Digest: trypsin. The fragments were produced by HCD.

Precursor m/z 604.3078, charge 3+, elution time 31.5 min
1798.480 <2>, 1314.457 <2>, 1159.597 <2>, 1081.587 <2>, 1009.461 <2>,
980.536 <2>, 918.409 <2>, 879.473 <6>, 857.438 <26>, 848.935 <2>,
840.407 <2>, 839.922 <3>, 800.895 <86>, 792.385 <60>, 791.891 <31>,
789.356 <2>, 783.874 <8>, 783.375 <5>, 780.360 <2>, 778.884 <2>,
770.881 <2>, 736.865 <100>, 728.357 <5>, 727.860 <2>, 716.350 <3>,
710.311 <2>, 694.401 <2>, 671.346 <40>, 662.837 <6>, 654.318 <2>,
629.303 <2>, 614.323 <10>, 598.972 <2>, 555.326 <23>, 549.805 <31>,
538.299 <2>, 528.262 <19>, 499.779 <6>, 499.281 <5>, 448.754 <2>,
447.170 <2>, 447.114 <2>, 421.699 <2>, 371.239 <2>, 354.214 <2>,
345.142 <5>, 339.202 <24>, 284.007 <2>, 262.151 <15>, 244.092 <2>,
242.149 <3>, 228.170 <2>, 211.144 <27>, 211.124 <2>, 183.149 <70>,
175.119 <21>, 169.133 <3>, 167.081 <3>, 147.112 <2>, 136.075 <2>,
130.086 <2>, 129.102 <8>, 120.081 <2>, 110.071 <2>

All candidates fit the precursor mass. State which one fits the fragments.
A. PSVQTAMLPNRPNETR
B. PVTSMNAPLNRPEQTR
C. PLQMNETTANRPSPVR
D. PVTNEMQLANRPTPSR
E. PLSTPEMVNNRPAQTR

Best fit: C
Count the b and y ions that match: 3 for A, 2 for B, 13 for C, 3 for D and 4 for E.

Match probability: 90%
Ions assigned:
* 175.119 = y1
* 371.239 = y3
* 555.326 = y5
* 448.754 = y8 2+
* 499.281 = y9 2+
* 549.805 = y10 2+
* 614.323 = y11 2+
* 671.346 = y12 2+
* 736.865 = y13 2+
* 800.895 = y14 2+
* 857.438 = y15 2+
* 211.144 = b2
* 339.202 = b3
* 354.214 = y3-NH3
* 538.299 = y5-NH3
* 694.401 = y6-NH3
* 879.473 = y8-NH3
* 662.837 = y12-NH3 2+
* 727.860 = y13-H2O 2+
* 728.357 = y13-NH3 2+
* 791.891 = y14-H2O 2+
* 792.385 = y14-NH3 2+
* 183.149 = a2
* 242.149 = LQ internal
* 244.092 = NE internal
* 345.142 = NET internal
* 499.779 = y9 2+ M+1